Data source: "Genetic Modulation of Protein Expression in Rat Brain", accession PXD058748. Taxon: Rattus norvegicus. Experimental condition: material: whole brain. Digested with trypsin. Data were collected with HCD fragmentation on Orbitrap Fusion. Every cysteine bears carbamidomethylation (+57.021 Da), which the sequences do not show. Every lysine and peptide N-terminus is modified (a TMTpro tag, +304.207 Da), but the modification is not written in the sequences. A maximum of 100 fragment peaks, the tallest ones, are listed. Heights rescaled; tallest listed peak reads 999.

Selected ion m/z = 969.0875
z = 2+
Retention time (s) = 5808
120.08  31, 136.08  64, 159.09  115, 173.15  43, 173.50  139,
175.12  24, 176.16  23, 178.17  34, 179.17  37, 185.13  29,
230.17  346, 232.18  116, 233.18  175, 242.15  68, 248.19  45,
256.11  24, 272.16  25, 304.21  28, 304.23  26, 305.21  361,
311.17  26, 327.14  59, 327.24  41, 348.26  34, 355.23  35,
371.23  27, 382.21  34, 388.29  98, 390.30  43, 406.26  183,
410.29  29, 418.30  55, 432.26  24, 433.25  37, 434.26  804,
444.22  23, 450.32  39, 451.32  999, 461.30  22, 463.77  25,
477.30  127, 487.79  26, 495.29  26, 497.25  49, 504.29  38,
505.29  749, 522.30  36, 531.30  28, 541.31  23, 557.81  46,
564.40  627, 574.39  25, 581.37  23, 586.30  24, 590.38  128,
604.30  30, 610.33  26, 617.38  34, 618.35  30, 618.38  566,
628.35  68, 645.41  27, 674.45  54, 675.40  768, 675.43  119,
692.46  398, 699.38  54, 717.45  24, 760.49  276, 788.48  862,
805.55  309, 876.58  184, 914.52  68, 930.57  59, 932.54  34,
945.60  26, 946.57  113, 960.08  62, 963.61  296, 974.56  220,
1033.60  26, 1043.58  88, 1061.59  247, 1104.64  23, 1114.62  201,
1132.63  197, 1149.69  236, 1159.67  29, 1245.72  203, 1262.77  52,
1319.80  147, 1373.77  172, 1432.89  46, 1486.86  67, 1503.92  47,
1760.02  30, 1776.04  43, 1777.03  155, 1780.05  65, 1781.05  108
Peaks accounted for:
159.09 → immonium W
185.13 → internal AL
242.15 → internal LQ
272.16 → internal SAL
305.21 → intact tag
355.23 → internal LQL
406.26 → a1
434.26 → b1
444.22 → internal GLWS
451.32 → y1
477.30 → a2
505.29 → b2
564.40 → y2
590.38 → a3
618.38 → b3
674.45 → y3-H2O
675.40 → b4
675.43 → y3-NH3
692.46 → y3
760.49 → a5
788.48 → b5
805.55 → y4
876.58 → y5
945.60 → y6-H2O
946.57 → a6
960.08 → prec-H2O++
963.61 → y6
974.56 → b6
1033.60 → a7
1043.58 → b7-H2O
1061.59 → b7
1104.64 → a8
1114.62 → b8-H2O
1132.63 → b8
1149.69 → y7
1245.72 → b9
1262.77 → y8
1319.80 → y9
1373.77 → b10
1432.89 → y10
1486.86 → b11
1503.92 → y11
Candidate peptides:
1) EALGLWSALQLK, 99%
Molecular formula: C78[13C]14H151N17[15N]4O23
Error: -2.0 ppm
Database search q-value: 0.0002
Neutral mass: 1936.160 Da
Residues whose order the peaks leave open: none